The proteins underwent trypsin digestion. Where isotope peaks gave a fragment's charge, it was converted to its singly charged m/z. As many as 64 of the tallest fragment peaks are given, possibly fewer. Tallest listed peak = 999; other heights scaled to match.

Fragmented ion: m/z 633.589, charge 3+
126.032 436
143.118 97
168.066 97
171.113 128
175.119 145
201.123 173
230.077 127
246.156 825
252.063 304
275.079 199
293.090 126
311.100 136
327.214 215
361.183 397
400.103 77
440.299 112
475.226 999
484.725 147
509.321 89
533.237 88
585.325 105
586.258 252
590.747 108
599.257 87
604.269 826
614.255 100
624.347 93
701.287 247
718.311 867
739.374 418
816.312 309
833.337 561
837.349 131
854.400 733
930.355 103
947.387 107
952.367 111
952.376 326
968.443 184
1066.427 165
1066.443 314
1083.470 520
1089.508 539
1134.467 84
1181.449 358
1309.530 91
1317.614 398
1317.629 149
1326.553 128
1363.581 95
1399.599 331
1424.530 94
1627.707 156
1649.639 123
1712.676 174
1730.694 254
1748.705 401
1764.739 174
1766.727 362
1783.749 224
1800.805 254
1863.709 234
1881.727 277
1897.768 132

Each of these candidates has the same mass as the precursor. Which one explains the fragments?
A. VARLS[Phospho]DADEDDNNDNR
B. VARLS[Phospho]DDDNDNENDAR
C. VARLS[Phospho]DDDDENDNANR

VARLS[Phospho]DDDNDNENDAR, candidate B. The number of matched b and y ions is 4 for A, 16 for B and 7 for C.

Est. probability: 99%
Peak labels: a(2) = 143.118; b(2) = 171.113; y(1) = 175.119; int(DN) = 230.077; y(2) = 246.156; b(3) = 327.214; y(3) = 361.183; b(4) = 440.299; y(4) = 475.226; b(9)-H3PO4 2+ = 484.725; b(5)-H3PO4 = 509.321; y(5)-H2O = 586.258; b(11)-H3PO4 2+ = 599.257; y(5) = 604.269; b(6)-H3PO4 = 624.347; y(6)-NH3 = 701.287; y(6) = 718.311; b(7)-H3PO4 = 739.374; y(7)-NH3 = 816.312; y(7) = 833.337; b(7) = 837.349; b(8)-H3PO4 = 854.400; y(8)-NH3 = 930.355; y(8) = 947.387; b(8) = 952.376; b(9)-H3PO4 = 968.443; b(9) = 1066.427; b(10)-H3PO4 = 1083.470; b(10) = 1181.449; b(12)-H3PO4 = 1326.553; b(12) = 1424.530